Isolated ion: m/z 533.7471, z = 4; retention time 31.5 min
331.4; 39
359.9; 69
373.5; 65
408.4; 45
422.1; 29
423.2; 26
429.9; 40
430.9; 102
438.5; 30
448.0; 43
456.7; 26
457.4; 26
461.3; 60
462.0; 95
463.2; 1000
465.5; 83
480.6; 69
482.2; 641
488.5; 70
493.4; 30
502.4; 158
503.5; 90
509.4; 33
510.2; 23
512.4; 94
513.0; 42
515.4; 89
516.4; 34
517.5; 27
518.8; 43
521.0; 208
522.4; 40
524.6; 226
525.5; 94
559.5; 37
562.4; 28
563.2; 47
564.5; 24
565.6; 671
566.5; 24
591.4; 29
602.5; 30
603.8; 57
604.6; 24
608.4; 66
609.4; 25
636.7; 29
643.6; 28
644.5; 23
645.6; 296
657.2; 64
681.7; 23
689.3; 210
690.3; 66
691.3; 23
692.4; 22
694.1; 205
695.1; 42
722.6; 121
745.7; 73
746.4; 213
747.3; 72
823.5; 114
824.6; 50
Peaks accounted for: y5 at 608.4; y8++ at 465.5; y10++ at 565.6; y11++ at 645.6; y11+++ at 430.9; y12++ at 694.1; y12+++ at 463.2; y13++ at 722.6; y13+++ at 482.2; y14+++ at 515.4; b3 at 461.3; b5 at 689.3; b6 at 746.4; b8++ at 502.4; y9-H2O++ at 521.0; y5 isotope at 609.4; b5 isotope at 690.3; b6 isotope at 747.3
Possible sequences:
* YC(cam)HEVGPC(cam)AEALHAQVER(+6) - 99%
Formula: C83[13C]6H136N28O29S2 | Monoisotopic mass: 2130.9671 Da | Bonds covered: 8 of 17 | Protein match: Myb-binding protein 1A (Mybbp1a, Q7TPV4) | Position in protein: 889-906 | Organism: Mus musculus

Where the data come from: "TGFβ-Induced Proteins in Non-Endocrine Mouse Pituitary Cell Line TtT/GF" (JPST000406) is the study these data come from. The sample under study is from Mus musculus. Experimental condition: strain: TtT/GF; material: cultured cells; silac mix: vehicle (light) and TGFβ (heavy); fraction: fraction 8. The protease here was trypsin. Spectra were acquired on LTQ Orbitrap. MS2 resolution: low (0.5 m/z tolerance).